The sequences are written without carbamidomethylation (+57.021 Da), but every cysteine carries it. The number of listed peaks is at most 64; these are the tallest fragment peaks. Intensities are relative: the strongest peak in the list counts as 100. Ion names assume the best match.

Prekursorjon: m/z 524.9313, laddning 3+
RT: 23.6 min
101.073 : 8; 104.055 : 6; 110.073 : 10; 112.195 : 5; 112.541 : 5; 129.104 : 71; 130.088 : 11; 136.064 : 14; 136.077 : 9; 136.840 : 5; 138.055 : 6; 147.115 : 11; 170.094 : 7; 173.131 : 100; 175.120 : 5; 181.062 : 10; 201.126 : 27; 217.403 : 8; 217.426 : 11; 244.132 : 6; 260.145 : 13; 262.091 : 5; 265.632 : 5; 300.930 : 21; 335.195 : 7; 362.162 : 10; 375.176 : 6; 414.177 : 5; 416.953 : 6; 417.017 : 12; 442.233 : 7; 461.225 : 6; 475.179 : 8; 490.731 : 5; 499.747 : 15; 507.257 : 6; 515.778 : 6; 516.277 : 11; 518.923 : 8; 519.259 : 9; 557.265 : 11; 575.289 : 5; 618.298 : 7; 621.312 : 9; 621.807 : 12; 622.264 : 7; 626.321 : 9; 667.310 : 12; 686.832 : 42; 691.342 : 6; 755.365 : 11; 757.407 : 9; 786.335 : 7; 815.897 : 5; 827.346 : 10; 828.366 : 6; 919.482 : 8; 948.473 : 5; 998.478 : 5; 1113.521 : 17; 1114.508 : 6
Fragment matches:
y1	147.115
y3	335.195
y5	626.321
y6	755.365
y7(2+)	442.233
y8	998.478
y8(2+)	499.747
y9	1113.521
y9(2+)	557.265
y10(2+)	621.312
y11(2+)	686.832
b2	201.126
b5	575.289
y1-18	129.104
y1-17	130.088
a2	173.131
p-18(3+)	518.923
p-17(3+)	519.259
int KN[Deamidated]	244.132
int MK	260.145
int MKN[Deamidated]	375.176
imm Q	101.073
imm M	104.055
imm Y	136.077
Possible identities:
  TVMKN[Deamidated]DKEYQTSK [0.99]
Precursor mass error: +13.9 ppm | Bond coverage: 9 of 12 | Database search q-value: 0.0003 | Residues whose order the peaks leave open: T1-V2, Y9-Q10, T11-S12

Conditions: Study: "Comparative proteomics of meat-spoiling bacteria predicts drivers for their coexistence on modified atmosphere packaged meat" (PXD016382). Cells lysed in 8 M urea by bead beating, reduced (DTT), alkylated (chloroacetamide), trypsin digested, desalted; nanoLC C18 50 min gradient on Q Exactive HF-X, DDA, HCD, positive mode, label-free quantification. Sample conditions: material: bacterial cells; medium: meat simulation medium; time: exponential growth phase. Enzyme: trypsin. For these measurements the instrument was Q Exactive HF-X and fragmentation was done by HCD.